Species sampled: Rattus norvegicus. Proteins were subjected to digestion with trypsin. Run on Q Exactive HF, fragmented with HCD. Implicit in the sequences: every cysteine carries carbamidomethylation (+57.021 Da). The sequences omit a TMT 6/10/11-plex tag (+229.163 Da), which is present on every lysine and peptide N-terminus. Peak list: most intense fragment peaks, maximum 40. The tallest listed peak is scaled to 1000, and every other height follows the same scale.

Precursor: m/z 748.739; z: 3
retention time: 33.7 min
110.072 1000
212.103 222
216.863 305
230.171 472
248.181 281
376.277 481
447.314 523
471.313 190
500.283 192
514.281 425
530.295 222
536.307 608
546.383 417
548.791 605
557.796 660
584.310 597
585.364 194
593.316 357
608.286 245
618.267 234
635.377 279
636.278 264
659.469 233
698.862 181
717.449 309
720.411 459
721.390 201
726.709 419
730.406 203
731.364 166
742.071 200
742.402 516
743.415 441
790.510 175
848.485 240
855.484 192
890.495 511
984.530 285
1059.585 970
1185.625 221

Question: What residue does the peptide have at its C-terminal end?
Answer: Lysine, K.

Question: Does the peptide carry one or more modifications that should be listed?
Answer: Negative.

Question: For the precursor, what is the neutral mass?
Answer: The expression (m/z − 1.00728) × 3 evaluates to 2243.195 Da.

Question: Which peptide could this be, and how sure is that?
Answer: LNQASFHSAPNVNVCK 0.98

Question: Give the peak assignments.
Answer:
ion	m/z
y1	376.277
y2	536.307
y3	635.377
y5	848.485
y7	1059.585
y7++	530.295
b6	890.495
b7++	514.281
b8++	557.796
b9	1185.625
b9++	593.316
b11++	698.862
b8-H2O++	548.791
b9-H2O++	584.310
int(PN)	212.103
H immonium	110.072
intact tag	230.171

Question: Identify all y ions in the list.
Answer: y1, y2, y3, y5 and y7.

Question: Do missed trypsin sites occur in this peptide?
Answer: There are none.

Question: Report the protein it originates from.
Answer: Synaptophysin-like 1 (Sypl1, A0A8I6A9F2), residues 151 to 166; it is shared, with other genes numbering 1.